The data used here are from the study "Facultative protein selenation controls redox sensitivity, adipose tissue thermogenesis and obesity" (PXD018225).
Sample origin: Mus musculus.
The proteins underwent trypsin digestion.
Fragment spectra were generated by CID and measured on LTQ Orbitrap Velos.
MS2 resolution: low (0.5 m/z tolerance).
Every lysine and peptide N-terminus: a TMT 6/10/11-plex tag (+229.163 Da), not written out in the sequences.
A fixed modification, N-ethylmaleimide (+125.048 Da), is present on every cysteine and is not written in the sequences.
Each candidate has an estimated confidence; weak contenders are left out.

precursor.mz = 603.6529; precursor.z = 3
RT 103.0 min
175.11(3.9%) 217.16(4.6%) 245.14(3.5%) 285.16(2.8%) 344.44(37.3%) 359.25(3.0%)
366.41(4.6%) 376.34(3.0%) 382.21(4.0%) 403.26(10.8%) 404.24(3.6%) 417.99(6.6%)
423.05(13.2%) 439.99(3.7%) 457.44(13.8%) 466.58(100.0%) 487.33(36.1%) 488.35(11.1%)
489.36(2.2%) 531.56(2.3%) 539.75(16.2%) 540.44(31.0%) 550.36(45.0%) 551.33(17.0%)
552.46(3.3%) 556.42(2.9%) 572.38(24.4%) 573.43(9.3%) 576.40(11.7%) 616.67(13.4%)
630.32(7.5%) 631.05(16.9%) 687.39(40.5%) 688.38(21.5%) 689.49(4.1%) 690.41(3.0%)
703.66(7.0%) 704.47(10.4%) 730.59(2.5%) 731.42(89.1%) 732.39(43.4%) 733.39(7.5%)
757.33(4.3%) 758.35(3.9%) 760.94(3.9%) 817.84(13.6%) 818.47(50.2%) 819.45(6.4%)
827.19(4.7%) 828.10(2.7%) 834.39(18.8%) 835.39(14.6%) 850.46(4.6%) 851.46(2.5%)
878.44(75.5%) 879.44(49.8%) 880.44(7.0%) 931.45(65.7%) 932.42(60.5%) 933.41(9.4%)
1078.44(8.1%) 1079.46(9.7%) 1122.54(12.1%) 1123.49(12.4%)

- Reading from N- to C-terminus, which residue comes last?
  R (arginine).

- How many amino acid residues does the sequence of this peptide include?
  12 residues in total.

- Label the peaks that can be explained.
  175.11 [y(1)], 403.26 [y(3)], 550.36 [y(4)], 687.39 [y(5)], 344.44 [y(5)^2], 834.39 [y(6)], 417.99 [y(6)^2], 931.45 [y(7)], 466.58 [y(7)^2], 1078.44 [y(8)], 539.75 [y(8)^2], 359.25 [b(1)], 487.33 [b(2)], 731.42 [b(4)], 878.44 [b(5)], 1122.54 [b(7)], 630.32 [b(8)^2], 817.84 [b(11)^2], 457.44 [y(7)-H2O^2], 572.38 [a(3)], 850.46 [a(5)], 404.24 [y(3) iso1], 551.33 [y(4) iso1], 688.38 [y(5) iso1], 732.39 [b(4) iso1], 879.44 [b(5) iso1]

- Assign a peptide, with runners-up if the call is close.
  EQLMFPFHFLDR [99%]